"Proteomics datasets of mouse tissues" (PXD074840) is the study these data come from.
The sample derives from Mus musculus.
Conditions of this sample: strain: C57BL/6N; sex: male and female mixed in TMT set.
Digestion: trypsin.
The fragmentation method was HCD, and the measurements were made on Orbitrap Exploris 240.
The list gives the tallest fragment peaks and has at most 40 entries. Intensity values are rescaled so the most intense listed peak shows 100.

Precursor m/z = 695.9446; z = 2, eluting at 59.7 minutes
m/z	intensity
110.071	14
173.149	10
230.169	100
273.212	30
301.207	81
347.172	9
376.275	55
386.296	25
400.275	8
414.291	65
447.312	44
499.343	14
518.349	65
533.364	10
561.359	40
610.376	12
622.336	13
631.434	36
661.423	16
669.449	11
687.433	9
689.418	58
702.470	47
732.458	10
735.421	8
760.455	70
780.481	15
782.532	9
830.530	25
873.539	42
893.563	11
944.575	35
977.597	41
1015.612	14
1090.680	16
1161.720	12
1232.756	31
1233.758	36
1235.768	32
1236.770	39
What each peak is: 376.275 is y1 +K(tmt); 447.312 is y2 +A; 518.349 is y3 +A; 631.434 is y4 +I; 702.470 is y5 +A; 830.530 is y6 +Q; 977.597 is y7 +F; 1090.680 is y8 +I; 301.207 is b1 +(tmt)-A; 414.291 is b2 +I; 561.359 is b3 +F; 689.418 is b4 +Q; 760.455 is b5 +A; 873.539 is b6 +I; 944.575 is b7 +A; 1015.612 is b8 +A; 273.212 is a1; 386.296 is a2; 533.364 is a3; 661.423 is a4; 732.458 is a5; 687.433 is parent-NH3^2; 347.172 is internal FQA; 230.169 is tag ion
Candidates, best first:
1. (tmt)-AIFQAIAAK(tmt) (99%)
Mods: a TMT 6/10/11-plex tag on the N-terminus and a TMT 6/10/11-plex tag on K9
Calculated monoisotopic mass: 1389.8750 Da
Precursor error: -0.2 ppm
Explained intensity: 77%
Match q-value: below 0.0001
Protein match: 6-phosphogluconate dehydrogenase, decarboxylating (Pgd, Q9DCD0)
Location: 155-163